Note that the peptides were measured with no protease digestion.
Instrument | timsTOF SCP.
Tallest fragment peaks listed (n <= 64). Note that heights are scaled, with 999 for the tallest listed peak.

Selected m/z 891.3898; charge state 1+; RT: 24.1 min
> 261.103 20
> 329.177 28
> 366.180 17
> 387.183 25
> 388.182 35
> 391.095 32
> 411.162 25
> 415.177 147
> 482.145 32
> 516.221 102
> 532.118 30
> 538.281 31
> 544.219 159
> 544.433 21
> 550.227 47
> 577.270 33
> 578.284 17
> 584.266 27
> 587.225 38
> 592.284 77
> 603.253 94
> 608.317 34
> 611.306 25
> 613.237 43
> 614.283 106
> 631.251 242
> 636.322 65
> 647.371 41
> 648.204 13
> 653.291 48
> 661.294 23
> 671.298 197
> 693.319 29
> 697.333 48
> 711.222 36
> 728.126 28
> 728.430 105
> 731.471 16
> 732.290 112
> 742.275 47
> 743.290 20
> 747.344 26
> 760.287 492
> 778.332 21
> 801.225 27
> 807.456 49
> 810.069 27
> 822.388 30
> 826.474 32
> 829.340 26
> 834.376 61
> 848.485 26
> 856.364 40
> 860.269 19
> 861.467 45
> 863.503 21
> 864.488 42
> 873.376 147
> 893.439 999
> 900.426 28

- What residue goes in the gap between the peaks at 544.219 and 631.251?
  A residue mass of 87.032, that of serine (S), matches the observed gap of 87.032.

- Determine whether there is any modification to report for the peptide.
  No, there is none to report.

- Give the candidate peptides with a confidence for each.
  GYGHESEL
Probability: 99%

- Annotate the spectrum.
  760.287: b7 | 631.251: b6 | 671.298: y6 | 544.219: b5 | 873.376: prec-H2O | 415.177: b4 | 732.290: a7 | 614.283: y5 | 516.221: a5 | 603.253: a6 | 834.376: y7 | 653.291: y6-H2O | 742.275: b7-H2O | 613.237: b6-H2O | 411.162: int GHES | 387.183: a4 | 743.290: b7-H2O iso1